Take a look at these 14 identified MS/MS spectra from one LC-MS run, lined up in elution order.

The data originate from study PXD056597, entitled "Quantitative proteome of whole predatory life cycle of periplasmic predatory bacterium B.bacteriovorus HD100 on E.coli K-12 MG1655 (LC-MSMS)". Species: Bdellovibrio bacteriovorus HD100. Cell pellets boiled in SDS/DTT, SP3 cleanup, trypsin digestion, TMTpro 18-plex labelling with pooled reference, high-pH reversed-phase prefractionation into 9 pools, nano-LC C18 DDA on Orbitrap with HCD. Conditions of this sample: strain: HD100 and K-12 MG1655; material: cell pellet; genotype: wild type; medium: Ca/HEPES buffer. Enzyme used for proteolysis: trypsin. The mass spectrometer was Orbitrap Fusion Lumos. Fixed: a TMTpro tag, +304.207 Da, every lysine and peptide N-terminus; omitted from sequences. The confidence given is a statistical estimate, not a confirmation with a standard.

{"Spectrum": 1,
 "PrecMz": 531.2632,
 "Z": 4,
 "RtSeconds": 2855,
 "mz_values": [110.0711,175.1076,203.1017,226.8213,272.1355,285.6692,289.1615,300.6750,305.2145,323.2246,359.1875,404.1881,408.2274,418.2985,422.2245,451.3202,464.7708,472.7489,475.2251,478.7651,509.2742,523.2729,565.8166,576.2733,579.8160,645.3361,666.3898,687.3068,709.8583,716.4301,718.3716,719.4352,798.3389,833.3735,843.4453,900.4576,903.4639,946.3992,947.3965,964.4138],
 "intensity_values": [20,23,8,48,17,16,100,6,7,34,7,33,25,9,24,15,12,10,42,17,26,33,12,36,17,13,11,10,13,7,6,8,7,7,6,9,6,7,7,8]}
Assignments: y2 +NR at 289.16; y3 +D at 404.19; y4 +A at 475.23; y5 +T at 576.27; y7 +EQ at 833.37; y8 +M at 964.41; b7 2+ at 523.27; b8 2+ +I at 579.82; b9 2+ +M at 645.34; b10 2+ +E at 709.86; y2-NH3 at 272.14; y6-NH3 at 687.31; y8-H2O at 946.40; y8-NH3 at 947.40; imm. H at 110.07; whole tag at 305.21
Hits:
- TTGWSAHIMEQTADNR, 99%

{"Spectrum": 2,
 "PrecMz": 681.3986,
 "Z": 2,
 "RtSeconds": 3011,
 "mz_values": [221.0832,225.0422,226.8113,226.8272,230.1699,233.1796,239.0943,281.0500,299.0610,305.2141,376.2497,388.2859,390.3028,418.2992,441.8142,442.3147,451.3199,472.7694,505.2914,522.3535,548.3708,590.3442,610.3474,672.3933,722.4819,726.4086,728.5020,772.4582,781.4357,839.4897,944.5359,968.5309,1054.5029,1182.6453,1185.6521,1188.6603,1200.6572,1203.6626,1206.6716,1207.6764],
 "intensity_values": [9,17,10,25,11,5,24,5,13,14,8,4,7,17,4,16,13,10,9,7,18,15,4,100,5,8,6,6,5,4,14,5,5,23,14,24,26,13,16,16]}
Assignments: y1 +K at 451.32; y2 +A at 522.35; y4 +YS at 772.46; b3 +GID at 590.34; parent-H2O 2+ at 672.39; whole tag at 305.21
Hits:
- GIDYSAK, 95%

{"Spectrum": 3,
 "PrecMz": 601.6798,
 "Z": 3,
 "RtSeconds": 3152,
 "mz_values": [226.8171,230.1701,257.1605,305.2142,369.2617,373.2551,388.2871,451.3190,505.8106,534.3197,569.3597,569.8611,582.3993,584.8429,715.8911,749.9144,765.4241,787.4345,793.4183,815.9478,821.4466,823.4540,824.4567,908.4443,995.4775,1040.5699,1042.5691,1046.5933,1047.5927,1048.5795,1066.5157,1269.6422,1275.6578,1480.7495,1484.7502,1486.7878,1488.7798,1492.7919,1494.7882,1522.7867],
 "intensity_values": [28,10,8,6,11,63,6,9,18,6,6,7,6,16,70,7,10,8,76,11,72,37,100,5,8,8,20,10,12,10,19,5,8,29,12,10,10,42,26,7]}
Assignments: y3 +VVR at 373.26; y7 at 793.42; y8 +D at 908.44; y9 +S at 995.48; y10 +A at 1066.52; b1 2+ +K at 369.26; b4 2+ +ASD at 505.81; b5 2+ +G at 534.32; b6 2+ +T at 584.84; b8 2+ +FD at 715.89; b9 2+ +V at 765.42; y2-NH3 at 257.16; whole tag at 305.21
Hits:
- KASDGTFDVVR, 99%

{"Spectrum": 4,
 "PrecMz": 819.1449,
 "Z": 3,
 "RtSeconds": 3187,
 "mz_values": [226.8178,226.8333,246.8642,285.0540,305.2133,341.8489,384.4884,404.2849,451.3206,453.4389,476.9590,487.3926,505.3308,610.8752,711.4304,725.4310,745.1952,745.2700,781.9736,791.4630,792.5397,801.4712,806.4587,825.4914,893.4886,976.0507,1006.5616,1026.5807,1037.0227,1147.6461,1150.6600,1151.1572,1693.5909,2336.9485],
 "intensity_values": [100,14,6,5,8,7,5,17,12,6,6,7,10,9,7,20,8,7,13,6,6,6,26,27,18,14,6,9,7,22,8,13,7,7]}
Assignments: y1 +K at 451.32; y4 +PEE at 806.46; y5 +S at 893.49; y6 +L at 1006.56; y12 2+ at 976.05; y13 2+ +T at 1026.58; b1 +V at 404.28; b2 +T at 505.33; b6 2+ at 610.88; b8 2+ +TQ at 725.43; b9 2+ +L at 781.97; b10 2+ +S at 825.49; whole tag at 305.21
Hits:
- VTPKGETQLSPEEK, 99%

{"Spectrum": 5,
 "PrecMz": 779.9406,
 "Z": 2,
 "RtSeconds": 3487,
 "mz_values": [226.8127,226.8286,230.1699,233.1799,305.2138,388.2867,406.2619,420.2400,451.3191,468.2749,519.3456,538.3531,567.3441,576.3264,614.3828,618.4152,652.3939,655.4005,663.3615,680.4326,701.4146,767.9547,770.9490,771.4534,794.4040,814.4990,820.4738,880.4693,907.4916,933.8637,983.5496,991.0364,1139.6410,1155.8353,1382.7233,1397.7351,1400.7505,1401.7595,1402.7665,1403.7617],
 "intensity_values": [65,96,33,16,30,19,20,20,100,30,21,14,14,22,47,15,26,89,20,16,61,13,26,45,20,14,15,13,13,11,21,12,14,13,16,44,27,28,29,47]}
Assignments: y1 +K at 451.32; y2 +S at 538.35; y3 +N at 652.39; y6 +SML at 983.55; y8 +GV at 1139.64; b1 +D at 420.24; b3 +GV at 576.33; b4 +S at 663.36; b5 +M at 794.40; b6 +L at 907.49; whole tag at 305.21
Hits:
- DGVSMLNSK, 99%

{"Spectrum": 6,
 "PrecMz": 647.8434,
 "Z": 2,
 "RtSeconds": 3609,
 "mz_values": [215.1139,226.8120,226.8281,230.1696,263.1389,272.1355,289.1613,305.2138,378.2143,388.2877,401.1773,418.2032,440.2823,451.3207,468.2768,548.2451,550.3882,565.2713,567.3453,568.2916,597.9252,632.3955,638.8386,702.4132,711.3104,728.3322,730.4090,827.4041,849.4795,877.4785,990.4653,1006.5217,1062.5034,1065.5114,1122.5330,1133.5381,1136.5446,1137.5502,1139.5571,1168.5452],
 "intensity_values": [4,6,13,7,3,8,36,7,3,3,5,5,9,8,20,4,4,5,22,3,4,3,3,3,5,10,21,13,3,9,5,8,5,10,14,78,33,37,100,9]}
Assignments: y3 +GGR at 289.16; y4 +E at 418.20; y5 +F at 565.27; y6 +Y at 728.33; y7 +V at 827.40; b1 +Y at 468.28; b2 +V at 567.35; b3 +Y at 730.41; b4 +F at 877.48; b5 +E at 1006.52; y2-NH3 at 215.11; y3-NH3 at 272.14; y4-NH3 at 401.18; y5-NH3 at 548.25; y6-NH3 at 711.31; a1 at 440.28; a3 at 702.41; a4 at 849.48; parent-H2O 2+ at 638.84; whole tag at 305.21
Hits:
- YVYFEGGR, 99%

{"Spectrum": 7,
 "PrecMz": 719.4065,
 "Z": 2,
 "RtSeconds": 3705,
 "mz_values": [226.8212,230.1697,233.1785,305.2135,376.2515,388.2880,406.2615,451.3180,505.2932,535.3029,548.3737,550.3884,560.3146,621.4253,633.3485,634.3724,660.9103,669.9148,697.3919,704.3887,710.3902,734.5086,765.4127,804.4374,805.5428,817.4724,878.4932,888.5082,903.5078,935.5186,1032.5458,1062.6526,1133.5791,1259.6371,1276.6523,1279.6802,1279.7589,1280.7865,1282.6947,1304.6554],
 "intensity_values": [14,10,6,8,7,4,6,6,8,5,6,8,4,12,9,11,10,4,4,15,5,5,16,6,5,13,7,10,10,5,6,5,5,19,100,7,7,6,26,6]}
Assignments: y5 at 560.31; y7 +ML at 804.44; y8 +V at 903.51; y9 +E at 1032.55; b1 +T at 406.26; b2 +E at 535.30; b3 +V at 634.37; b4 +M at 765.41; b5 +L at 878.49; b6 +G at 935.52; b8-NH3 at 1133.58; whole tag at 305.21
Hits:
- TEVMLGQSLR, 99%
Probable co-eluting peptide: AEQALAKV/2 at m/z 719.45, with b2 at 505.29; y2 at 550.39; y3 at 621.43; b3 at 633.35; b4 at 704.39; y4 at 734.51; y5 at 805.54; b5 at 817.47; b6 at 888.51; y7 at 1062.65

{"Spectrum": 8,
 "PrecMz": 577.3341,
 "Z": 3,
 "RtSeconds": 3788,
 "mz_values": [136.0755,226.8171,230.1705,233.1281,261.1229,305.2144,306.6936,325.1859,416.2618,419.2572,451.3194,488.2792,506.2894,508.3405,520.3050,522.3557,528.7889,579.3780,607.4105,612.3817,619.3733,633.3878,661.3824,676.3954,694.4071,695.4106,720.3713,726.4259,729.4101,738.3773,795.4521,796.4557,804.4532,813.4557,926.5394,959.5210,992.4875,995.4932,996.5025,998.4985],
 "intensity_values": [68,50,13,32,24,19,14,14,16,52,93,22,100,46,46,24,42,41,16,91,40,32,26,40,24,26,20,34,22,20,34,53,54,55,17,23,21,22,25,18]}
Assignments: y3 +QIR at 416.26; y5 +PV at 612.38; y5 2+ at 306.69; y6 +N at 726.43; y7 +S at 813.46; y8 +L at 926.54; b1 +N at 419.26; b2 +S at 506.29; b3 +I at 619.37; b4 +G at 676.40; b5 +Q at 804.45; y7-H2O at 795.45; b2-H2O at 488.28; internal PVQ at 325.19; whole tag at 305.21
Hits:
- NSIGQLSNPVQIR, 99%

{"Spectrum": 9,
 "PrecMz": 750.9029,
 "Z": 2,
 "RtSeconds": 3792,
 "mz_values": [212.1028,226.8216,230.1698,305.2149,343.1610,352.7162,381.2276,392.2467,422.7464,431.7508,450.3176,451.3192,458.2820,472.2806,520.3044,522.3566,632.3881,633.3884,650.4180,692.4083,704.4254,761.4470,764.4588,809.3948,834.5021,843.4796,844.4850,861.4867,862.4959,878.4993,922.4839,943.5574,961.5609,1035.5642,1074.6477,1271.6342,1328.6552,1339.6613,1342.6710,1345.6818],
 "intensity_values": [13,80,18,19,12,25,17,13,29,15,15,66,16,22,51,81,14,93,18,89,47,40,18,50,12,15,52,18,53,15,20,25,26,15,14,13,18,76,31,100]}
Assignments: y6 at 692.41; b1 +S at 392.25; b6 at 809.39; b7 +L at 922.48; b8 +L at 1035.56; whole tag at 305.21
Hits:
- SSGSADLLFSGR, 90%
Probable co-eluting peptide: SGALAGTVLNDANNQAK/3 at m/z 751.42, with y1 at 451.32; b3 at 520.30; y2 at 522.36; b4 at 633.39; y3 at 650.42; b5 at 704.43; b6 at 761.45; y4 at 764.46; b7 at 862.50; y5 at 878.50; b8 at 961.56; b9 at 1074.65

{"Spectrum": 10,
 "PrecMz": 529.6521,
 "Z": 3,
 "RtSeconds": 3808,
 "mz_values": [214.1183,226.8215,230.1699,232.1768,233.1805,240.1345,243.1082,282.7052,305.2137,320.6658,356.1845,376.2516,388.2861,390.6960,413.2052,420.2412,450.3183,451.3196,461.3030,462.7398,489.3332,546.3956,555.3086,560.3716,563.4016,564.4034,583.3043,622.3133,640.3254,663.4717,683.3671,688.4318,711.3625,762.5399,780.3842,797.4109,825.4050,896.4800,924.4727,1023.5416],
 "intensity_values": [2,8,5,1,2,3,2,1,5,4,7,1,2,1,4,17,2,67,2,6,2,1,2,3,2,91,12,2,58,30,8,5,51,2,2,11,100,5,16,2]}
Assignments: y1 +K at 451.32; y2 +L at 564.40; y2 2+ at 282.71; y3 +V at 663.47; y4 +V at 762.54; b1 +D at 420.24; b2 +Y at 583.30; b3 +G at 640.33; b4 +A at 711.36; b5 +N at 825.41; b6 +V at 924.47; b7 +V at 1023.54; y2-H2O at 546.40; b3-H2O at 622.31; a2 at 555.31; a4 at 683.37; a5 at 797.41; a6 at 896.48; internal NV at 214.12; internal GAN at 243.11; whole tag at 305.21
Hits:
- DYGANVVLK, 99%

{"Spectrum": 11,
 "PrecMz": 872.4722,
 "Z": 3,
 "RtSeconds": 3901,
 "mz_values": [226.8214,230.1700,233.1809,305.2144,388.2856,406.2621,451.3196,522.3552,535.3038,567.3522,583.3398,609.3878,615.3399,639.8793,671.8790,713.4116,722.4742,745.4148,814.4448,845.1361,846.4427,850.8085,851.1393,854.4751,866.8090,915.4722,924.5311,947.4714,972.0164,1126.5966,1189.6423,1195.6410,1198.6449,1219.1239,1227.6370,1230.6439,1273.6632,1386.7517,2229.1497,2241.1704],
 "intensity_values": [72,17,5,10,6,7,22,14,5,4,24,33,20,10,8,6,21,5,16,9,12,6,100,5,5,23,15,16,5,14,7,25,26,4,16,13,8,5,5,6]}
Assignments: y1 +K at 451.32; y2 +A at 522.36; y3 +S at 609.39; y4 +I at 722.47; y6 +SD at 924.53; y8 +SD at 1126.60; y9 +F at 1273.66; y10 +I at 1386.75; b1 +T at 406.26; b2 +E at 535.30; b5 2+ +M(+15.99)KD at 615.34; b6 2+ +I at 671.88; b7 2+ +F at 745.41; b9 2+ +SD at 846.44; b11 2+ +SD at 947.47; parent-CH4SO 3+ at 851.14; whole tag at 305.21
Hits:
- TEM(+15.99)KDIFSDSDISAK, 99%

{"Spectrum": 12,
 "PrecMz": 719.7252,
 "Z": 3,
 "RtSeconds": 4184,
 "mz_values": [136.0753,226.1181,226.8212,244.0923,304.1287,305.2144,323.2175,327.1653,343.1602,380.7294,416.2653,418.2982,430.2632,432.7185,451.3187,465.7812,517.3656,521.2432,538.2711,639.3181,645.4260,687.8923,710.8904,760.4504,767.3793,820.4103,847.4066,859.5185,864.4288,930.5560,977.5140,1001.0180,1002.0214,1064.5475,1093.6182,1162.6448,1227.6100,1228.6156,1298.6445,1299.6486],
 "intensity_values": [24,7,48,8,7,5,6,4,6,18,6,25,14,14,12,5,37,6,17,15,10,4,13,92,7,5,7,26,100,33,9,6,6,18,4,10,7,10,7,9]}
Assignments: y4 at 538.27; y5 +T at 639.32; y6 +Q at 767.38; y7 +P at 864.43; y7 2+ at 432.72; y8 +L at 977.51; y9 +S at 1064.55; y10 +Y at 1227.61; y11 +A at 1298.64; b1 +L at 418.30; b2 +V at 517.37; b3 +Q at 645.43; b4 +D at 760.45; b5 +V at 859.52; b6 +A at 930.56; b7 +Y at 1093.62; y4-NH3 at 521.24; y7-NH3 at 847.41; b8-H2O at 1162.64; internal PQ at 226.12; internal QD at 244.09; internal PQT at 327.17; internal VQD at 343.16; imm. Y at 136.08; whole tag at 305.21; y10 isotope at 1228.62; y11 isotope at 1299.65
Hits:
- LVQDVAYSLPQTPHER, 99%

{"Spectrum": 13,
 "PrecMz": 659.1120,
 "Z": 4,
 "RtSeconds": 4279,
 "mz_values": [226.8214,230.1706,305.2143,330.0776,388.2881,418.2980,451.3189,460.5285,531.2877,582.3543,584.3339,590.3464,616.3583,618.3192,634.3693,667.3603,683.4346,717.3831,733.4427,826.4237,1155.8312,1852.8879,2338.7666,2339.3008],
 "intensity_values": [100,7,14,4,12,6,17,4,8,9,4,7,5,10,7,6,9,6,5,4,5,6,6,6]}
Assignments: y5 at 531.29; y6 +S at 618.32; y7 +V at 717.38; y16 3+ at 667.36; b1 +I at 418.30; b3 +ES at 634.37; b4 +V at 733.44; b7 2+ +SLK at 683.43; b3-H2O at 616.36; internal KYDD at 826.42; whole tag at 305.21
Hits:
- IESVSLKYDDSAVSGIADR, 90%

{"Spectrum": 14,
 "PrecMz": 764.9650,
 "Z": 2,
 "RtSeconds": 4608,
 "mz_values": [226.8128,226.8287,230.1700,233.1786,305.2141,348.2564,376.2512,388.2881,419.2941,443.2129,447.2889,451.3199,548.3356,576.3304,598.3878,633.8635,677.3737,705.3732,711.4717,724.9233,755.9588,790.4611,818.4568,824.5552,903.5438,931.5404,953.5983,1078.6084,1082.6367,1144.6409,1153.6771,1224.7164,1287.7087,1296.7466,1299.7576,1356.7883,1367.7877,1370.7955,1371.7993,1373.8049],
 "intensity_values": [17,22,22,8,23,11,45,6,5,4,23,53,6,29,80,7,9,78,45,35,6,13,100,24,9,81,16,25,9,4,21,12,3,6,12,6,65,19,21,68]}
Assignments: y1 +K at 451.32; y2 +F at 598.39; y3 +I at 711.47; y4 +L at 824.56; y5 +E at 953.60; y6 +E at 1082.64; y7 +A at 1153.68; b1 +A at 376.25; b2 +A at 447.29; b3 +E at 576.33; b4 +E at 705.37; b5 +L at 818.46; b6 +I at 931.54; b7 +F at 1078.61; a1 at 348.26; a2 at 419.29; a3 at 548.34; a4 at 677.37; a5 at 790.46; a6 at 903.54; parent-H2O 2+ at 755.96; internal AEEL at 443.21; whole tag at 305.21
Hits:
- AAEELIFK, 99%